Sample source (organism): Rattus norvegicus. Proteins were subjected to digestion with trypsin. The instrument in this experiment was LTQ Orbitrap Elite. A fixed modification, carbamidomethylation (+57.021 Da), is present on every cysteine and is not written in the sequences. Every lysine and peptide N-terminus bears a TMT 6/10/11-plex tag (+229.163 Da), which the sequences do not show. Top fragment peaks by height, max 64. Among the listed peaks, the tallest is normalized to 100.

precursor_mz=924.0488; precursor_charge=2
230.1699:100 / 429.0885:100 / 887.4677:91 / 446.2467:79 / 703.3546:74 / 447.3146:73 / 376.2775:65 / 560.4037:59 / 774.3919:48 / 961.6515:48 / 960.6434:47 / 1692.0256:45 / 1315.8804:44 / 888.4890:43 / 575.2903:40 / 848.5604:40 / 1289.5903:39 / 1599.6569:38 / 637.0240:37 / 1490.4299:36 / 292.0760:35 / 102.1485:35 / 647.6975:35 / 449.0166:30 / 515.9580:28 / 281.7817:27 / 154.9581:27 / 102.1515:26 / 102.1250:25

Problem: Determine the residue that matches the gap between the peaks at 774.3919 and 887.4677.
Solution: That is a gap of 113.0758, so it matches leucine or isoleucine (L/I) (residue mass 113.0841).

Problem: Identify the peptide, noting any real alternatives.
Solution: TDEQALLSSILAK
Confidence: confident
Close rivals: none in contention

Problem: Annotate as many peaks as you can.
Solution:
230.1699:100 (cleaved tag) / 429.0885:100 (n/a) / 887.4677:91 (b6) / 446.2467:79 (b2) / 703.3546:74 (b4) / 447.3146:73 (y2) / 376.2775:65 (y1) / 560.4037:59 (y3) / 774.3919:48 (b5) / 961.6515:48 (y7 isotope) / 960.6434:47 (y7) / 1692.0256:45 (n/a) / 1315.8804:44 (n/a) / 888.4890:43 (n/a) / 575.2903:40 (b3) / 848.5604:40 (n/a) / 1289.5903:39 (n/a) / 1599.6569:38 (n/a) / 637.0240:37 (n/a) / 1490.4299:36 (n/a) / 292.0760:35 (n/a) / 102.1485:35 (n/a) / 647.6975:35 (n/a) / 449.0166:30 (n/a) / 515.9580:28 (n/a) / 281.7817:27 (n/a) / 154.9581:27 (n/a) / 102.1515:26 (n/a) / 102.1250:25 (n/a)

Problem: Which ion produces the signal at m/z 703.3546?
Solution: Assignment for m/z 703.3546: b4, i.e. the first 4 residues (TDEQ), charge 1+.